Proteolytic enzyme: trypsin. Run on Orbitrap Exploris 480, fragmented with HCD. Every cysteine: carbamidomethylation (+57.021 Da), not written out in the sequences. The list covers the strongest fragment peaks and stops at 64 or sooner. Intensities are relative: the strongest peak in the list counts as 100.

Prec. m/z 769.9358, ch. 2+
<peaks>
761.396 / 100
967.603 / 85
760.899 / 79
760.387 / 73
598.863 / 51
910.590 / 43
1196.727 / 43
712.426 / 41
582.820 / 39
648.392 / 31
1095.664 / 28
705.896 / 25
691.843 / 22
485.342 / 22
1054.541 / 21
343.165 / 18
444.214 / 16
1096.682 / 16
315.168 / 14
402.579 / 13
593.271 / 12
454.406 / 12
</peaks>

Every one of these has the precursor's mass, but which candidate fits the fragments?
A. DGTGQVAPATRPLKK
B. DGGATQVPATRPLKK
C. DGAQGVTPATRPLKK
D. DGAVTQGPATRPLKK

Selected: D, DGAVTQGPATRPLKK.

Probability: 99%
Labelled peaks: 967.603 y9, 598.863 y11^2+, 910.590 y8, 1196.727 y11, 712.426 y14^2+, 648.392 y12^2+, 1095.664 y10, 485.342 y4, 1054.541 b11, 343.165 b4, 444.214 b5, 315.168 a4